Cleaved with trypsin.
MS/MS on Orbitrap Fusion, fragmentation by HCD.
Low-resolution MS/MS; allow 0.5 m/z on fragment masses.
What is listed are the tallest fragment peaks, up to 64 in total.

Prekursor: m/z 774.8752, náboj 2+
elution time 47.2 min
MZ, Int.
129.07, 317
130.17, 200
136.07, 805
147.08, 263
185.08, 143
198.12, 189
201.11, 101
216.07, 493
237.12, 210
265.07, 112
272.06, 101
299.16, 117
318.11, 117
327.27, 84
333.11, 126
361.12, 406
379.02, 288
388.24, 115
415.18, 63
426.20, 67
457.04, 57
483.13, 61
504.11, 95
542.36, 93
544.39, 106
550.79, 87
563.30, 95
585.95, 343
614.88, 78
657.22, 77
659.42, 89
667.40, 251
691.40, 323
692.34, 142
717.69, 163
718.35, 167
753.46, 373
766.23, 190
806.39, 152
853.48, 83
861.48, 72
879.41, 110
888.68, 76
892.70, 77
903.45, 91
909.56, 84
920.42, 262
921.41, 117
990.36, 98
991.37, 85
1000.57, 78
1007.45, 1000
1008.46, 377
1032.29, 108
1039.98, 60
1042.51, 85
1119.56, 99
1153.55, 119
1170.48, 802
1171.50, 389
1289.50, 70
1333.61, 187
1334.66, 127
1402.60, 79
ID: (+43.01)-ATYYSNDFRAGLK
Assignment confidence: moderate
Precursor neutral mass: 1547.736 Da
What each peak is: [(1007.45, "y9"), (136.07, "Imm-Y"), (1170.48, "y10"), (216.07, "b2"), (361.12, "b3-H2O"), (1171.50, "y10 13C"), (1008.46, "y9 13C"), (585.95, "y10++"), (691.40, "y6"), (129.07, "y1-H2O"), (379.02, "b3"), (147.08, "y1"), (920.42, "y8"), (667.40, "y11++"), (198.12, "b2-H2O"), (1333.61, "y11"), (806.39, "y7"), (692.34, "y6 13C"), (1334.66, "y11 13C"), (1153.55, "y10-NH3"), (299.16, "y3-H2O"), (921.41, "y8 13C"), (388.24, "y4"), (544.39, "y5"), (990.36, "y9-NH3"), (903.45, "y8-NH3"), (1402.60, "b12"), (1289.50, "b11")]